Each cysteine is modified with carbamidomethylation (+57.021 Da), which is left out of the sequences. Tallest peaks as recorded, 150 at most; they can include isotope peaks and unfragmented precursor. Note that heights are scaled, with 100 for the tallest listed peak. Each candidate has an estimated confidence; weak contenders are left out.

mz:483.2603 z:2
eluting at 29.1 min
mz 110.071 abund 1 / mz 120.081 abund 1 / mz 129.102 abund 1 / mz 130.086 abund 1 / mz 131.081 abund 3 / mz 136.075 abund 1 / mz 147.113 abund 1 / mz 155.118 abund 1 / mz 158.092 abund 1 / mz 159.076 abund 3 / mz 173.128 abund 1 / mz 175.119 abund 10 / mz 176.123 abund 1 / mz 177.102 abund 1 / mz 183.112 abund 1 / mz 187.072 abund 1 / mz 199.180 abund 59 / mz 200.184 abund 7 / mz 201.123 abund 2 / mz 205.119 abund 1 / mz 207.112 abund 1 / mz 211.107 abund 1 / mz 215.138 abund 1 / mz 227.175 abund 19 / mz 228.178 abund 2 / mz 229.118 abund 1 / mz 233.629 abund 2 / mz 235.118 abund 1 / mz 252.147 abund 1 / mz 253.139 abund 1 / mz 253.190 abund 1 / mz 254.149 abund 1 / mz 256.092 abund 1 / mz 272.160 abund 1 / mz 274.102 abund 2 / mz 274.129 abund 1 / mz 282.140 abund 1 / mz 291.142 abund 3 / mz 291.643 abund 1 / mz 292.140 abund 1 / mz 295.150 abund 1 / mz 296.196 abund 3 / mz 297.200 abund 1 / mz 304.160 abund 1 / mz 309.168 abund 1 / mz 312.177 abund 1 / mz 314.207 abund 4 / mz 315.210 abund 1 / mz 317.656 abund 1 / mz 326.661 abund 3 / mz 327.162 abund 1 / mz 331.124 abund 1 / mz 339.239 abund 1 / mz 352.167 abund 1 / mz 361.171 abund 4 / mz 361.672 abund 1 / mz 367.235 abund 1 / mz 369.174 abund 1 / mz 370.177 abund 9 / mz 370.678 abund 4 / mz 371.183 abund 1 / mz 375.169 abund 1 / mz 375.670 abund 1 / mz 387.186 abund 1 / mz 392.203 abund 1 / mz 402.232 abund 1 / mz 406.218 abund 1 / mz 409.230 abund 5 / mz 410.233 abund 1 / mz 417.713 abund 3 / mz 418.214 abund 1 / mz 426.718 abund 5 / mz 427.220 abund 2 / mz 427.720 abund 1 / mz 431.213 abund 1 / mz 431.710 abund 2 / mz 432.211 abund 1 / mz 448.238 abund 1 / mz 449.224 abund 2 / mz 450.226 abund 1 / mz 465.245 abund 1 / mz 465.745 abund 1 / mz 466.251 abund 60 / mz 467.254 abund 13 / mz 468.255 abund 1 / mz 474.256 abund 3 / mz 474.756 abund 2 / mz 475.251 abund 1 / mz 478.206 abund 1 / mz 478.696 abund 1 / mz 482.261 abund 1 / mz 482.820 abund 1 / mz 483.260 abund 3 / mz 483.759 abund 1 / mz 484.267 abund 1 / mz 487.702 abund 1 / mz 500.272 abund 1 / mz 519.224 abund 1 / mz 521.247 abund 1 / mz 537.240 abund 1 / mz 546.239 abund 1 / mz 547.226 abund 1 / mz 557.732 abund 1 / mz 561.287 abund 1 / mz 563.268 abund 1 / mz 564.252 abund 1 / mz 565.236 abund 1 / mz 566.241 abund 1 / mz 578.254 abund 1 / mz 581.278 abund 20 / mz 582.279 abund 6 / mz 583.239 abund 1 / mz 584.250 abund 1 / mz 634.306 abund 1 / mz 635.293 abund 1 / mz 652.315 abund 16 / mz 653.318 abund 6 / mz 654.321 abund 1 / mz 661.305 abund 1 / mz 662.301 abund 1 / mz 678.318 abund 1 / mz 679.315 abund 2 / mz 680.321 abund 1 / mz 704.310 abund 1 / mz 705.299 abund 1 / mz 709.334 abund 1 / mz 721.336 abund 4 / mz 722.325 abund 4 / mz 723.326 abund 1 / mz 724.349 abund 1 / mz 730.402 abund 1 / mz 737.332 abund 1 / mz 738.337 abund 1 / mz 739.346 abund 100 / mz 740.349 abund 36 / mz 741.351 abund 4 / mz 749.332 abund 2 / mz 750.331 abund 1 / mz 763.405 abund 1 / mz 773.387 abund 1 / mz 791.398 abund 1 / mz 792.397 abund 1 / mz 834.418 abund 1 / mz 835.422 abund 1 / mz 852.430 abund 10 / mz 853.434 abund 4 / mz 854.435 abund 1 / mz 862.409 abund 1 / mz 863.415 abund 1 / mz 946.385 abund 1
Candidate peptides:
  LLSADGPHR, 0.99
Modified residues: none
Mass error: -3.1 ppm
Order not fixed by the main ion series: none
Matched peaks: 110.07 [imm. H], 131.08 [internal SA-CO], 158.09 [y1-NH3], 159.08 [internal SA], 173.13 [internal LS-CO], 175.12 [y1], 176.12 [y1 isotope], 183.11 [internal LS-H2O], 187.07 [internal AD], 199.18 [a2], 200.18 [a2 isotope], 201.12 [internal LS], 227.18 [b2], 228.18 [b2 isotope], 233.63 [y4 2+], 235.12 [internal PH], 254.15 [internal LSA-H2O], 256.09 [internal SAD-H2O], 272.16 [internal LSA], 274.10 [internal SAD], 282.14 [y5-H2O 2+], 291.14 [y5 2+], 291.64 [y5 2+ isotope], 292.14 [internal GPH], 295.15 [y2-NH3], 296.20 [b3-H2O], 297.20 [b3-H2O isotope], 312.18 [y2], 314.21 [b3], 315.21 [b3 isotope], 317.66 [y6-H2O 2+], 326.66 [y6 2+], 327.16 [y6 2+ isotope], 331.12 [internal SADG], 361.17 [y7-H2O 2+], 361.67 [y7-H2O 2+ isotope], 367.24 [b4-H2O], 370.18 [y7 2+], 370.68 [y7 2+ isotope], 371.18 [y7 2+ 2nd isotope], 387.19 [internal LSAD], 392.20 [y3-NH3], 409.23 [y3], 410.23 [y3 isotope], 417.71 [y8-H2O 2+], 418.21 [y8-H2O 2+ isotope], 426.72 [y8 2+], 427.22 [y8 2+ isotope], 427.72 [y8 2+ 2nd isotope], 448.24 [y4-H2O], 449.22 [y4-NH3], 450.23 [y4-NH3 isotope], 466.25 [y4], 467.25 [y4 isotope], 468.26 [y4 2nd isotope], 474.26 [parent-H2O 2+], 474.76 [parent-H2O 2+ isotope], 483.26 [parent 2+], 483.76 [parent 2+ isotope], 500.27 [b5], 563.27 [y5-H2O], 564.25 [y5-NH3], 581.28 [y5], 582.28 [y5 isotope], 634.31 [y6-H2O], 635.29 [y6-NH3], 652.32 [y6], 653.32 [y6 isotope], 654.32 [y6 2nd isotope], 721.34 [y7-H2O], 722.33 [y7-NH3], 723.33 [y7-NH3 isotope], 739.35 [y7], 740.35 [y7 isotope], 741.35 [y7 2nd isotope], 763.41 [a8], 773.39 [b8-H2O], 791.40 [b8], 792.40 [b8 isotope], 834.42 [y8-H2O], 835.42 [y8-H2O isotope], 852.43 [y8], 853.43 [y8 isotope], 854.44 [y8 2nd isotope]

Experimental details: The sample comes from Homo sapiens. Fragmented by HCD.